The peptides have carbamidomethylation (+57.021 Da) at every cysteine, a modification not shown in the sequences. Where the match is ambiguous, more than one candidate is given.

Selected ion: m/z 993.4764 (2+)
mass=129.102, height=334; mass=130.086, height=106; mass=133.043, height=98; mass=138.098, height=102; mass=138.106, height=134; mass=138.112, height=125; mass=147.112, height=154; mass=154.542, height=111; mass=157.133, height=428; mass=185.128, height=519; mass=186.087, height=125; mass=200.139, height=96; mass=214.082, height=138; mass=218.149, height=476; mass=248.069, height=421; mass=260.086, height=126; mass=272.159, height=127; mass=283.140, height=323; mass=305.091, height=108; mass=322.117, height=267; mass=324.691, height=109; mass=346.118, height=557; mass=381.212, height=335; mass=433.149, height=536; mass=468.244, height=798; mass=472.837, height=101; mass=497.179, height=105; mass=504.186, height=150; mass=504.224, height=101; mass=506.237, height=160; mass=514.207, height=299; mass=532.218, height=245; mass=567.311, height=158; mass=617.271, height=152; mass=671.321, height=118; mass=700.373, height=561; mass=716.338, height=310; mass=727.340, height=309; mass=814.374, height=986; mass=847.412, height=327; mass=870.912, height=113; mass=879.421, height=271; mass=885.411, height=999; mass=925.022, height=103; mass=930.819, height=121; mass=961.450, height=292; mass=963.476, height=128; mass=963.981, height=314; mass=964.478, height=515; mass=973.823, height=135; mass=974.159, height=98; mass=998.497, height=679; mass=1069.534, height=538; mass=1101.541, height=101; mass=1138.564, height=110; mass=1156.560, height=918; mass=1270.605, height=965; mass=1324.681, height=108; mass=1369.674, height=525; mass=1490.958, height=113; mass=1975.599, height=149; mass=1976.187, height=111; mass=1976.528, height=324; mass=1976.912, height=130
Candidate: AISCGQVNSALASCVSYAK [very strong, 99%]
Modified residues: only the fixed ones; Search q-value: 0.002; Precursor neutral mass: 1984.938 Da; Order taken from the database: A1-I2, C4-Q6
Peak identities:
mass=129.102, height=334 y1-H2O+; mass=130.086, height=106 y1-NH3+; mass=133.043, height=98 imm C(cam); mass=138.098, height=102 unknown; mass=138.106, height=134 unknown; mass=138.112, height=125 unknown; mass=147.112, height=154 y1+; mass=154.542, height=111 unknown; mass=157.133, height=428 a2+; mass=185.128, height=519 b2+; mass=186.087, height=125 internal GQ; mass=200.139, height=96 y2-H2O+; mass=214.082, height=138 unknown; mass=218.149, height=476 y2+; mass=248.069, height=421 internal SC; mass=260.086, height=126 unknown; mass=272.159, height=127 b3+; mass=283.140, height=323 unknown; mass=305.091, height=108 internal SCG; mass=322.117, height=267 unknown; mass=324.691, height=109 unknown; mass=346.118, height=557 internal CGQ; mass=381.212, height=335 y3+; mass=433.149, height=536 internal SCGQ; mass=468.244, height=798 y4+; mass=472.837, height=101 unknown; mass=497.179, height=105 unknown; mass=504.186, height=150 unknown; mass=504.224, height=101 unknown; mass=506.237, height=160 unknown; mass=514.207, height=299 unknown; mass=532.218, height=245 unknown; mass=567.311, height=158 y5+; mass=617.271, height=152 b6+; mass=671.321, height=118 unknown; mass=700.373, height=561 unknown; mass=716.338, height=310 b7+; mass=727.340, height=309 y6+; mass=814.374, height=986 y7+; mass=847.412, height=327 unknown; mass=870.912, height=113 unknown; mass=879.421, height=271 unknown; mass=885.411, height=999 y8+; mass=925.022, height=103 unknown; mass=930.819, height=121 unknown; mass=961.450, height=292 unknown; mass=963.476, height=128 unknown; mass=963.981, height=314 unknown; mass=964.478, height=515 unknown; mass=973.823, height=135 unknown; mass=974.159, height=98 unknown; mass=998.497, height=679 y9+; mass=1069.534, height=538 y10+; mass=1101.541, height=101 b11+; mass=1138.564, height=110 y11-H2O+; mass=1156.560, height=918 y11+; mass=1270.605, height=965 y12+; mass=1324.681, height=108 unknown; mass=1369.674, height=525 y13+; mass=1490.958, height=113 unknown; mass=1975.599, height=149 unknown; mass=1976.187, height=111 unknown; mass=1976.528, height=324 unknown; mass=1976.912, height=130 unknown

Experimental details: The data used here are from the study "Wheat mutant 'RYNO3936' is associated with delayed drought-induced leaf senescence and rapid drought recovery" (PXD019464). The sample was prepared from Triticum aestivum. Leaf TCA/acetone protein extraction, reduction, MMTS alkylation, trypsin digestion, C18 stage-tip cleanup, iTRAQ labelling, LC-MS/MS on Orbitrap Fusion. Conditions of this sample: material: leaf. The proteins were cleaved with trypsin. What were the spectra measured on? Orbitrap Fusion.